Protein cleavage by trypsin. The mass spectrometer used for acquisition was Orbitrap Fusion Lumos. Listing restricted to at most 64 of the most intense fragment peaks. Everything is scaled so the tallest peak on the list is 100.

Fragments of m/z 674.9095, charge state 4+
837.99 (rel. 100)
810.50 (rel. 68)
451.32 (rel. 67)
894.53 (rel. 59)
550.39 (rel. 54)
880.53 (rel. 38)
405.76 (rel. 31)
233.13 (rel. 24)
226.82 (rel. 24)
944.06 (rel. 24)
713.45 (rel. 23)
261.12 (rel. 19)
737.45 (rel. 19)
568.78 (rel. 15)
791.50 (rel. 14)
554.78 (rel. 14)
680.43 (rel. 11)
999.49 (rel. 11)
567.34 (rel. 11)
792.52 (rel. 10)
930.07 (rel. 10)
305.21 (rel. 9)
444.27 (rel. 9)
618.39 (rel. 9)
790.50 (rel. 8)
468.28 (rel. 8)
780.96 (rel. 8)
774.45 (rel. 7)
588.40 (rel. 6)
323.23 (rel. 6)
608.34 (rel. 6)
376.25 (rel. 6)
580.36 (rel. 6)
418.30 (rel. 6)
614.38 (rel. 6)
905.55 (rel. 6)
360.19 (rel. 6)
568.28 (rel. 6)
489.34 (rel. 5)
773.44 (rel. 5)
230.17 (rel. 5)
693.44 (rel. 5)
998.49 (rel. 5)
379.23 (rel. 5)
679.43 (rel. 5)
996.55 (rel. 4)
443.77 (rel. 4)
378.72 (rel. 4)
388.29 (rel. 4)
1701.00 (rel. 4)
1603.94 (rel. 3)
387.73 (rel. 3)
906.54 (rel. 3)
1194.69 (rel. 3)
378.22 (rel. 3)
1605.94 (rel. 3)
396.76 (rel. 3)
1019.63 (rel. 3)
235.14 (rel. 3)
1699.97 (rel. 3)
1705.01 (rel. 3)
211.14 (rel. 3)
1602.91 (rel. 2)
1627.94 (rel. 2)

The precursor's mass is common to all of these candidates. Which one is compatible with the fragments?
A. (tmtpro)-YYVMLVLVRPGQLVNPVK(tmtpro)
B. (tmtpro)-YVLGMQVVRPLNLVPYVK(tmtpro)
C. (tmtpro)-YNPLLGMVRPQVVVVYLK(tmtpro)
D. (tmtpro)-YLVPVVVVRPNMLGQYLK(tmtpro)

B
Matches among the b and y ions: 3 for A, 15 for B, 3 for C and 3 for D.

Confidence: 0.99
Peak assignments:
  211.14 int. PL
  233.13 int. PY-CO
  261.12 int. PY
  305.21 tag ion
  360.19 int. VPY
  405.76 y4^2+
  451.32 y1
  468.28 b1
  550.39 y2
  567.34 b2
  680.43 b3
  713.45 y3
  737.45 b4
  780.96 b11^2+
  810.50 y4
  837.99 b12^2+
  894.53 b13^2+
  944.06 b14^2+
  996.55 b6
  1194.69 b8